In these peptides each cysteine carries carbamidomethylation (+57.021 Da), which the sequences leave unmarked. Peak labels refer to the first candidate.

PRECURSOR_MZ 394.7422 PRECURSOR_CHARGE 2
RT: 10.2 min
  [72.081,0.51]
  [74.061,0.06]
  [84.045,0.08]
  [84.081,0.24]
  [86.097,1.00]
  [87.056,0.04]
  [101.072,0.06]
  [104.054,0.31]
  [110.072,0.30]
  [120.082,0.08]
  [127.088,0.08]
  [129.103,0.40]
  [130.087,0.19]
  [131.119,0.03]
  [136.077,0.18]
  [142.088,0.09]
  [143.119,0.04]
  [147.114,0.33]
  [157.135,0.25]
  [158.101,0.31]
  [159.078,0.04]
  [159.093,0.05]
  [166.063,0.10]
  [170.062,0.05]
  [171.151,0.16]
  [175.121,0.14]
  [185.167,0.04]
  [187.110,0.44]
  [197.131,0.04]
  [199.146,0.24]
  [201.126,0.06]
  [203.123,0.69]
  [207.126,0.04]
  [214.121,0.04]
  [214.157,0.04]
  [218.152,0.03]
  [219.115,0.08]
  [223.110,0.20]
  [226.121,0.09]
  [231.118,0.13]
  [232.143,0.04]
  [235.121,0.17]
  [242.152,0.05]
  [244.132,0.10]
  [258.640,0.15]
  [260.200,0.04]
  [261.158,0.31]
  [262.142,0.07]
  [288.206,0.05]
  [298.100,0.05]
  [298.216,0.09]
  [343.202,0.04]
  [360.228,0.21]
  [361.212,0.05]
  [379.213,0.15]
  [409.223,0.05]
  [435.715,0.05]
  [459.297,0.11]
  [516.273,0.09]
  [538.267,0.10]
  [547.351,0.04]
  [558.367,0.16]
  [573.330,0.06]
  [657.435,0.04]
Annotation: 147.114 -> y1 +K; 261.158 -> y2 +N; 360.228 -> y3 +V; 459.297 -> y4 +V; 558.367 -> y5 +V; 657.435 -> y6 +V; 231.118 -> b2 +MV; 129.103 -> y1-H2O; 130.087 -> y1-NH3; 244.132 -> y2-NH3; 343.202 -> y3-NH3; 203.123 -> a2; 298.216 -> internal-VVV; 72.081 -> imm. V; 84.081 -> imm. K-NH3; 87.056 -> imm. N; 104.054 -> imm. M
Match: MVVVVNK
Probability: 0.99
Formula: C35H65N9O9S; Matched intensity: 41%; Taxon: Saccharomyces cerevisiae

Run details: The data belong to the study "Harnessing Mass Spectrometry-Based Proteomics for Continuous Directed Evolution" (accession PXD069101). organism=Saccharomyces cerevisiae. Experimental condition: method: nano C18 LC, Orbitrap Fusion DDA, label-free. The protein sample was treated with trypsin for digestion. Fragmentation used: HCD.